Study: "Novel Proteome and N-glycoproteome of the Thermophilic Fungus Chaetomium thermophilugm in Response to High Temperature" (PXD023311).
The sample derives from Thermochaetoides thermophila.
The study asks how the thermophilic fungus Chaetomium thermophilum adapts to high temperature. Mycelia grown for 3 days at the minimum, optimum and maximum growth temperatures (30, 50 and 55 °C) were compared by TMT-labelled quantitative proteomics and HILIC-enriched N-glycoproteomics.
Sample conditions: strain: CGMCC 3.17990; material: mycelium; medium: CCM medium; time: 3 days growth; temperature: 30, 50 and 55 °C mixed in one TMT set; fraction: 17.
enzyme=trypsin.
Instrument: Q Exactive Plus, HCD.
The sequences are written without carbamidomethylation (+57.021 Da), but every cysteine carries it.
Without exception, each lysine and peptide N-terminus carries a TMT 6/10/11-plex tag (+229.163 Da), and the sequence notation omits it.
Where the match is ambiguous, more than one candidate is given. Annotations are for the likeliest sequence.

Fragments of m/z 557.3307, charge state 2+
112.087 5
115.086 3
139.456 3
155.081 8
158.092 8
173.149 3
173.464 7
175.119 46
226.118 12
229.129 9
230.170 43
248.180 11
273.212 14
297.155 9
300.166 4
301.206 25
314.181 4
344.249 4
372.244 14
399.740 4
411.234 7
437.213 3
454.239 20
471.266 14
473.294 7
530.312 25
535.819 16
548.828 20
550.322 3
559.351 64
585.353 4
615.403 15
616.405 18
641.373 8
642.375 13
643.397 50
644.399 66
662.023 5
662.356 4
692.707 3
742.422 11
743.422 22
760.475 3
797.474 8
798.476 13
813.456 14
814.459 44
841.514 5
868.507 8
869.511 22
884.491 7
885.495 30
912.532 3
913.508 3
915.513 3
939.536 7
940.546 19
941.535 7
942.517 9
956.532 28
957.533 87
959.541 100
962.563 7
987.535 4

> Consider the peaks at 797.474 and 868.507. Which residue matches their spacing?
Taking the difference yields 71.033, in agreement with alanine (A), residue mass 71.037.

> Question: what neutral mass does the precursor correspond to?
Evaluating 2 × (m/z − 1.00728) gives 1112.647 Da.

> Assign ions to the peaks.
{"175.119": "y1+ +R", "471.266": "y5+", "641.373": "y7+ +GL", "742.422": "y8+ +T", "813.456": "y9+ +A", "301.206": "b1+ +A", "372.244": "b2+ +A", "473.294": "b3+ +T", "530.312": "b4+ +G", "643.397": "b5+ +L", "797.474": "b7+ +PG", "868.507": "b8+ +A", "939.536": "b9+ +A", "158.092": "y1-NH3+", "229.129": "y2-NH3+", "300.166": "y3-NH3+", "454.239": "y5-NH3+", "273.212": "a1+", "344.249": "a2+", "615.403": "a5+", "226.118": "int(PGA)", "297.155": "int(PGAA)", "112.087": "imm R-NH3", "230.170": "intact tag"}

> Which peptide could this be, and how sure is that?
* AATGLPGAAR | very strong, 99%